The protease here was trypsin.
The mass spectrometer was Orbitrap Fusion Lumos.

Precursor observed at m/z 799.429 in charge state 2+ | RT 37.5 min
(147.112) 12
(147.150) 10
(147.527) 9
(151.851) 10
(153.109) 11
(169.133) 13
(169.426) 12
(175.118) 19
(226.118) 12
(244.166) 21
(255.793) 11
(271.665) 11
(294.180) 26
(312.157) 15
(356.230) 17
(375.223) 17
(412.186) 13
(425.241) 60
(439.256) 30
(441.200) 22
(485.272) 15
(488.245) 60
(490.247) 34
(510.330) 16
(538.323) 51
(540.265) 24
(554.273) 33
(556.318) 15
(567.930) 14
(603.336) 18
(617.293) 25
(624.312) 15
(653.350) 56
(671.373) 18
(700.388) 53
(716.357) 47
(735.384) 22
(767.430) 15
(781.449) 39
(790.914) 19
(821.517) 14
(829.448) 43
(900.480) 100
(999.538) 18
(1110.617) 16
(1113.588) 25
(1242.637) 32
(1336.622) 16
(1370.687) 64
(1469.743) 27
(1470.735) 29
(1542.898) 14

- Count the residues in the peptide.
  Number of residues: 15.

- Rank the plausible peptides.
  KVGAENVAIVEPSER
Probability correct: 99%
Alternatives: none

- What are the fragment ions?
  900.480 is y8, 1370.687 is y13, 488.245 is y4, 716.357 is y6, 829.448 is y7, 1242.637 is y11, 439.256 is int IVEP, 1470.735 is y14 isotope, 1469.743 is y14, 1113.588 is y10, 617.293 is y5, 735.384 is y14 2+, 175.118 is y1, 790.914 is precursor-NH3 2+, 999.538 is y9, 356.230 is b4, 1110.617 is b11, 485.272 is b5

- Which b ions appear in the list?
  b4, b5 and b11.

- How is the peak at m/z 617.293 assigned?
  The peak at m/z 617.293 is the ion y5, which here means the last 5 residues (EPSER), charge 1+.

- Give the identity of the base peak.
  The ion y8 accounts for m/z 900.480: the last 8 residues (AIVEPSER), charge 1+.

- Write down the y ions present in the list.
  y1, y4, y5, y6, y7, y8, y9, y10, y11, y13 and y14.